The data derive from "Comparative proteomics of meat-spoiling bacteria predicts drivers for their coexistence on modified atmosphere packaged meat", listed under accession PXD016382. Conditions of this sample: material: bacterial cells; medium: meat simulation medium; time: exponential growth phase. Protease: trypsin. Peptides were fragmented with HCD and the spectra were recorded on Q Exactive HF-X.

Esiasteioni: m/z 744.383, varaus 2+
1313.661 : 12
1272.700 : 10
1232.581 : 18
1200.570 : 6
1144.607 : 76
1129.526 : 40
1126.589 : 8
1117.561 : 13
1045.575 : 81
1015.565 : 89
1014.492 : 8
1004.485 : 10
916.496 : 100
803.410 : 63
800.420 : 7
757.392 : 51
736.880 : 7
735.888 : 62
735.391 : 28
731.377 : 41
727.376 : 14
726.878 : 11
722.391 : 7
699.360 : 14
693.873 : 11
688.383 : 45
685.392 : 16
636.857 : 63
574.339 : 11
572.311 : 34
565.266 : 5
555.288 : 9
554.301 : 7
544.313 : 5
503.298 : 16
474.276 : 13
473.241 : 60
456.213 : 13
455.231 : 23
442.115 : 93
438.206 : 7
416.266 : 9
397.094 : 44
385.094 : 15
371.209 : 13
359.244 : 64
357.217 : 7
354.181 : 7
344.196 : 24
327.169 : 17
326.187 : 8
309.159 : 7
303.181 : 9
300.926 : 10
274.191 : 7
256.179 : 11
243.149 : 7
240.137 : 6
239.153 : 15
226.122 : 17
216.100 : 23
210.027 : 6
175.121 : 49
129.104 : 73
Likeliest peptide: VRDLSADQEDAIR - 99%
PTMs: none
Bonds covered: 8 of 12
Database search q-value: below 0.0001
Measured neutral mass: 1486.751 Da
Order not fixed by the main ion series: V1-R2, S5-D7, Q8-E9
Fragment matches:
mz,ion
175.121,y1
239.153,b2-NH3
256.179,b2
354.181,b3-NH3
359.244,y3
371.209,b3
474.276,y4
554.301,b5-NH3
565.266,b10++
731.377,y6
757.392,b7
1004.485,y9
1014.492,b9
1117.561,y10
1129.526,b10
1200.570,b11
1232.581,y11
Likely co-fragmented peptide: TNKEVLDNASLQR (2+, m/z 744.40): b2 216.100, y2 303.181, b3 344.196, y3 416.266, b4 473.241, y4 503.298, b5 572.311, y5 574.339, b6 685.392, y6 688.383, b7 800.420, y7 803.410, y8 916.496, y9 1015.565, y10 1144.607, y11 1272.700